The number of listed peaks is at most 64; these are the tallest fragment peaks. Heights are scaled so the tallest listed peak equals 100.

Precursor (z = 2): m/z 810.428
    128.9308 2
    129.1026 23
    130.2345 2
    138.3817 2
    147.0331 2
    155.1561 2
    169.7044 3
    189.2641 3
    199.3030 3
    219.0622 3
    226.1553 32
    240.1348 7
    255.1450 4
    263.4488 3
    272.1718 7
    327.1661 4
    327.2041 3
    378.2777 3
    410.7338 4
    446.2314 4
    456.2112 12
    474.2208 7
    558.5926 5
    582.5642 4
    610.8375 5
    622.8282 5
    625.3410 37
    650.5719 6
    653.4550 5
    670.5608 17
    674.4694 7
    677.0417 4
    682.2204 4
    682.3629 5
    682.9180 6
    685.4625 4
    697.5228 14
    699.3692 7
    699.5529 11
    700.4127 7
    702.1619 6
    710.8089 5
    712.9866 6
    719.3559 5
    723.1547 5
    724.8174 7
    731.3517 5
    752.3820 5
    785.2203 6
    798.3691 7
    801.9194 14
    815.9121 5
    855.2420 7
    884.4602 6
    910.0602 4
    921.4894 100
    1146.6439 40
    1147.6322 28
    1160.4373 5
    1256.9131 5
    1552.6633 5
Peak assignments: internal PK 226.1553, b2-H2O 240.1348, y2-NH3 255.1450, y2 272.1718, internal TPK 327.2041, b4-H2O 456.2112, b4 474.2208, y6 625.3410, b6 699.3692, parent-NH3^2+ 801.9194, y9 921.4894, y11 1146.6439
Candidate sequences:
1) KEDTPKPAQPGQAPR: more likely than not
Neutral mass: 1618.841 Da

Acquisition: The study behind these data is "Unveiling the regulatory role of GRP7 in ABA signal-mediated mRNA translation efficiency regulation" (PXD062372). The sample comes from Arabidopsis thaliana. Conditions of this sample: material: seedlings, 3 days old; strain: Col-0; genotype: pACTIN2::FLAG-eL18y transgenic; extract: anti-FLAG immunoprecipitate; method: in-gel digest, nanoLC-MS/MS Q Exactive. Digestion protease: trypsin. Fragmentation: HCD.